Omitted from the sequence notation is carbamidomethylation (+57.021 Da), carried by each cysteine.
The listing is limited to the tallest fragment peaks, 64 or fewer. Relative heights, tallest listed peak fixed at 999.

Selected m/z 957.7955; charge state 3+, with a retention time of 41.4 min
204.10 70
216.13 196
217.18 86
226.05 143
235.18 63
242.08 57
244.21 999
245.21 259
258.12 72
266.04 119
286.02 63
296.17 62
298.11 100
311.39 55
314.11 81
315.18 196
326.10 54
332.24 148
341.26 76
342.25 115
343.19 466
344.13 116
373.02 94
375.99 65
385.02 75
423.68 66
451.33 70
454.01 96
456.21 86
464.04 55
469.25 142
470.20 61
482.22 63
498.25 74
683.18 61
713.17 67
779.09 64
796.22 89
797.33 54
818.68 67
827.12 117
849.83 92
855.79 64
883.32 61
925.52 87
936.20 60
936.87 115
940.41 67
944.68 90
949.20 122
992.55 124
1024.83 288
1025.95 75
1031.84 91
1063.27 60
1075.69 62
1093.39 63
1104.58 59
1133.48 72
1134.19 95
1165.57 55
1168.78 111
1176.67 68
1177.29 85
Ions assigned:
y2+	204.10
y3+	332.24
y4+	469.25
y4++	235.18
y17++	1024.83
y18++	1093.39
b2+	244.21
b3+	343.19
b4+	456.21
y3-H2O+	314.11
y4-H2O+	451.33
b2-H2O+	226.05
a2+	216.13
a3+ or y3-NH3+	315.18
y4+ M+1	470.20
Peptide candidates:
1. GWVLSGSHPFQFEM[+15.9949]GIDRENVHQGK (confidence 0.90)
Formula: C127H187N37O38S
Monoisotopic mass: 2870.3558 Da
Error: +3.1 ppm
Share of listed intensity explained: 43%
Bond coverage: 8 of 24
Neutral mass: 2870.365 Da
Stretches of unproven order: G1-W2, S5-S7, P9-V21, G24-K25

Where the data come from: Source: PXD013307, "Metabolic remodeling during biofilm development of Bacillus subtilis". The sample was obtained from Bacillus subtilis subsp. subtilis NCIB 3610 = ATCC 6051 = DSM 10. The protease used was trypsin. Fragmentation mode: HCD. Fragment m/z values are accurate only to about 0.5.